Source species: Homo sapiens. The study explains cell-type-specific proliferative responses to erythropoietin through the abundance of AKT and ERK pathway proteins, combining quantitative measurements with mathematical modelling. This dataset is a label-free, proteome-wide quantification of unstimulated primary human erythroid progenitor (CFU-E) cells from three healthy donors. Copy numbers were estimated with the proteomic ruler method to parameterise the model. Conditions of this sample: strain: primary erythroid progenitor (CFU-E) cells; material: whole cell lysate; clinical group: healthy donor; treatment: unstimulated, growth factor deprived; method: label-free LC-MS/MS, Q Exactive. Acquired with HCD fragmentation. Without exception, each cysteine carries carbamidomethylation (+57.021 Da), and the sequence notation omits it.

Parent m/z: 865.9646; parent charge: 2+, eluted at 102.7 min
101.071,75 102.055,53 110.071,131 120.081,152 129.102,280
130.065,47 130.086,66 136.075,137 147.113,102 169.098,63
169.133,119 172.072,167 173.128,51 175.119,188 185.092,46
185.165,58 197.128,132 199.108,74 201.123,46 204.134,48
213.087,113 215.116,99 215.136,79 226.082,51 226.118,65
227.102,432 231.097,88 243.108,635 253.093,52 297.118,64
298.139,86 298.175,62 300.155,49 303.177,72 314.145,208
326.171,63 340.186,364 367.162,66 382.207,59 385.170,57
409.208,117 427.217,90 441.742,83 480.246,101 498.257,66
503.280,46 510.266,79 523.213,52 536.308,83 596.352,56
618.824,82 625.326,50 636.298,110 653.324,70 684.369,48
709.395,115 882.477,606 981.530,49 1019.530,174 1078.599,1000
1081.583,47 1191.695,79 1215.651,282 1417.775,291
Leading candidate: NGAAPELPVPTGGPAVGAR
Posterior probability: 99%
Modifications: none | Monoisotopic mass: 1729.9111 Da | Bonds covered: 7 of 18 | Source protein: V-type proton ATPase subunit B, brain isoform (ATP6V1B2, P21281) | Position in protein: 11-29 | Organism: Homo sapiens | Precursor neutral mass: 1729.915 Da | Stretches of unproven order: N1-G2, P5-L7, P8-V9, P10-V16, G17-A18
Peaks accounted for:
- 1078.599: y12
- 243.108: b3
- 882.477: y10
- 227.102: internal PE
- 340.186: internal PEL
- 1417.775: y15
- 314.145: b4
- 175.119: y1
- 172.072: b2
- 197.128: internal PV
- 169.133: internal PV-CO
- 709.395: y15^2
- 636.298: b7-NH3
- 215.116: a3
- 298.139: internal APE
- 536.308: internal PELPV
- 441.742: y10^2
- 199.108: internal PT
- 303.177: y3
- 653.324: b7
- 226.118: internal GPA
- 297.118: b4-NH3
- 169.098: internal AP
- 298.175: internal VPT
- 102.055: Imm-E
- 523.213: b6-NH3
- 226.082: b3-NH3
- 625.326: a7